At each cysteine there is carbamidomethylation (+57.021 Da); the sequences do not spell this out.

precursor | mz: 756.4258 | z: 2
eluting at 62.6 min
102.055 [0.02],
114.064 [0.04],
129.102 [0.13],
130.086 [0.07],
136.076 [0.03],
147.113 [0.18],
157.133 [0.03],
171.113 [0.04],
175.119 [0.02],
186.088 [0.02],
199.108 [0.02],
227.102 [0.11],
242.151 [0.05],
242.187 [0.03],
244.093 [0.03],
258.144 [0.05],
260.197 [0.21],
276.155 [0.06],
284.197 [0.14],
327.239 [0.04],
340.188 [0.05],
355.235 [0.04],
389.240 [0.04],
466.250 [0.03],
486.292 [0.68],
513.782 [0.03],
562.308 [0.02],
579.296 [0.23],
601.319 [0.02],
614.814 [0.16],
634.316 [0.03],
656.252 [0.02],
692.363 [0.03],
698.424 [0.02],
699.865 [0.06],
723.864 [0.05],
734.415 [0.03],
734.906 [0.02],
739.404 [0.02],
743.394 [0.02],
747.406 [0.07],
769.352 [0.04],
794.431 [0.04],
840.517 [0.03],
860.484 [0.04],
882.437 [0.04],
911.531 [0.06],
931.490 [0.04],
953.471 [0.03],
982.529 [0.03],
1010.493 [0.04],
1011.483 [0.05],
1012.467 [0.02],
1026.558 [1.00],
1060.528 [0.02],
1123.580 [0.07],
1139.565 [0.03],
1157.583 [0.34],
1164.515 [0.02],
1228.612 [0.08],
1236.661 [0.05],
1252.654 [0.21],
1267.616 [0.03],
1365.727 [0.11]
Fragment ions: y1 (147.113), y2 (260.197), y3 (389.240), y4 (486.292), y5 (601.319), y7 (743.394), b6 (698.424), b9 (911.531), b10 (1026.558), b10++ (513.782), b11++ (562.308), b12 (1252.654), b13 (1365.727), y1-H2O (129.102), y1-NH3 (130.086), y2-H2O (242.187), PE-CO internal (199.108), PE internal (227.102), PEL internal (340.188), immonium E (102.055)
Best candidate: TVREVLAAADPELK (99%)
Formula: C66H114N18O22
Calculated monoisotopic mass: 1510.8355 Da
Explained intensity: 56%
Neutral mass: 1510.837 Da
Order taken from the database: T1-L6
Probably mixed in: LGIAPEHYEIIEK (2+, m/z 756.41): b2 (171.113), y2 (276.155), b3 (284.197), b4 (355.235), y6 (794.431), y7 (931.490), b9 (1010.493), y8 (1060.528), b10 (1123.580), y9 (1157.583), b11 (1236.661)

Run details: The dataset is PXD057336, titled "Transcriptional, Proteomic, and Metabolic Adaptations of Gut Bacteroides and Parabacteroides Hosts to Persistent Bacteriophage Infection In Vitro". The protein sample was treated with trypsin for digestion. The fragmentation method was HCD, and the measurements were made on Orbitrap Exploris 480.